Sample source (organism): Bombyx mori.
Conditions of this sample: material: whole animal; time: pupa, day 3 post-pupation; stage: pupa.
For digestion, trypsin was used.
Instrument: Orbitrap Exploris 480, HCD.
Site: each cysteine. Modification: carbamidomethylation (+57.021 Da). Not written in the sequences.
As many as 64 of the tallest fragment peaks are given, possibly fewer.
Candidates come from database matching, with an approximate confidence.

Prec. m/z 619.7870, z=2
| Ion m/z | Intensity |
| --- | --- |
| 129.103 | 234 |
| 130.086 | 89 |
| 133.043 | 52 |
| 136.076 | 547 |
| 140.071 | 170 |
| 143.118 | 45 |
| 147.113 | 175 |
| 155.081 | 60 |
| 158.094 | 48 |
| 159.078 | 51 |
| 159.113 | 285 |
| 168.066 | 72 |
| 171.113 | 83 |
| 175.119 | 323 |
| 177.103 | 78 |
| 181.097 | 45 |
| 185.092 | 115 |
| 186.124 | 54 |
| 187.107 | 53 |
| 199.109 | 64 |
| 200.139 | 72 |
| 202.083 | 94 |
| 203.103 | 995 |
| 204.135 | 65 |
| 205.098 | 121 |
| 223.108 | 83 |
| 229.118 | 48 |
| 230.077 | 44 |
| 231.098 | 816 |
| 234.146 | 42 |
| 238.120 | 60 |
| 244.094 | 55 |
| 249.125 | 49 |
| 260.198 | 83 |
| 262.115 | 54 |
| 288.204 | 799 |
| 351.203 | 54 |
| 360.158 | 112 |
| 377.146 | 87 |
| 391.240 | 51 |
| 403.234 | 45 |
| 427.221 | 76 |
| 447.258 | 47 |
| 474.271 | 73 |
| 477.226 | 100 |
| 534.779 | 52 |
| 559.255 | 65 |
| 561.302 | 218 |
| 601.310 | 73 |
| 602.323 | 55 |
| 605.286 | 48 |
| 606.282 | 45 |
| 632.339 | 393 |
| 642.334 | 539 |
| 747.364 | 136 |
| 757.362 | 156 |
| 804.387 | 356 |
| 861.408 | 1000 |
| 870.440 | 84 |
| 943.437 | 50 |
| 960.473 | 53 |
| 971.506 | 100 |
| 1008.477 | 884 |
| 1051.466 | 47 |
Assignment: TEFGGDASADLR
Probability: 0.99
Alternatives: none
Mods: none; Theoretical neutral mass: 1237.5575 Da; Intensity explained: 60%; Backbone bonds with an ion: 10 of 11; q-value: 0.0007; Organism: Bombyx mori
Fragment ions: 158.094: y1-17, 159.078: internal-AS, 175.119: y1, 177.103: internal-FG-28, 203.103: a2, 205.098: internal-FG, 229.118: internal-DL, 230.077: internal-GGD, 231.098: b2, 244.094: internal-GDA, 288.204: y2, 360.158: b3-18, 377.146: internal-FGGD, 403.234: y3, 474.271: y4, 561.302: y5, 632.339: y6, 747.364: y7, 804.387: y8, 861.408: y9, 1008.477: y10